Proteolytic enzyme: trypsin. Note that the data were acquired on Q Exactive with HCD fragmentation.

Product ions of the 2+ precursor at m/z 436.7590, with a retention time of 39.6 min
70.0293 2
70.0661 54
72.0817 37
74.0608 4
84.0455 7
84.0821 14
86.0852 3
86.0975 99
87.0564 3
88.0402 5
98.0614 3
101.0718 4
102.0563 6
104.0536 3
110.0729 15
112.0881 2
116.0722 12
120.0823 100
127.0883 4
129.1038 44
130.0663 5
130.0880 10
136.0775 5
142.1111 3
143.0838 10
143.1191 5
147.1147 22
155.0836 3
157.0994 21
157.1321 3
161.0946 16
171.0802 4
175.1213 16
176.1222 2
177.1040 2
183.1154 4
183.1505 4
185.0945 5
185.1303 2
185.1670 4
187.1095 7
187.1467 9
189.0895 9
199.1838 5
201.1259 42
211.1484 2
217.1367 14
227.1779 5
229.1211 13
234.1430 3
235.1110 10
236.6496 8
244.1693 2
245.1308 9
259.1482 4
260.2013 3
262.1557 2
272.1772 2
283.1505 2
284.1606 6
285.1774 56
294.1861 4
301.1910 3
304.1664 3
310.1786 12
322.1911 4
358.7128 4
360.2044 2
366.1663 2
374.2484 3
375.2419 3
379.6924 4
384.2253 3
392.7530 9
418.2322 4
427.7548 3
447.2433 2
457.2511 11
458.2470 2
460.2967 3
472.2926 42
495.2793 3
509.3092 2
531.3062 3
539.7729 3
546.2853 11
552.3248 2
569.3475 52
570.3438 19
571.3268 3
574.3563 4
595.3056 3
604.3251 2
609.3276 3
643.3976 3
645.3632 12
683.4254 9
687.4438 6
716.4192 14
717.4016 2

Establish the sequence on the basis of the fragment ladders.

The precursor ion at m/z 436.7590 carries charge 2+, so its neutral mass is 871.503 Da.

y series read C-terminus first; origin at water plus a proton (19.018):
y1 175.1213: +156.1035 = R
y2 262.1557: +87.0344 = S
y3 375.2419: +113.0862 = L/I
y4 472.2926: +97.0507 = P
y5 569.3475: +97.0549 = P
y6 716.4192: +147.0717 = F
From the final y ion to the whole peptide (MH+): 156.09 = a mass that would fit R, or G + V

The b series is read from the N-terminus and starts from a proton (1.007):
b? 157.0994: +156.0921 = a mass that would fit R, or G + V
b? 304.1664: +147.0670 = F

Partial sequence: {156.0921}FPPLSR. L is written for L/I.

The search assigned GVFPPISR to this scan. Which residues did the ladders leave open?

Gap 156.0921 -> GV (156.090)
Whole peptide: calculated 871.492 Da, measured 871.503.

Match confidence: 99%
Ions assigned:
- imm(P), 70.0661
- imm(V), 72.0817
- imm(L/I), 86.0975
- imm(R-NH3), 112.0881
- imm(F), 120.0823
- a2, 129.1038
- b2, 157.0994
- y1, 175.1213
- internal-IS-H2O, 183.1154
- internal-PI-CO, 183.1505
- internal-IS, 201.1259
- internal-PI, 211.1484
- y4 2+, 236.6496
- y2-NH3, 245.1308
- y2, 262.1557
- y5 2+, 285.1774
- b3, 304.1664
- y6 2+, 358.7128
- y3, 375.2419
- precursor-H2O 2+, 427.7548
- y4, 472.2926
- y5-NH3, 552.3248
- y5, 569.3475
- y6, 716.4192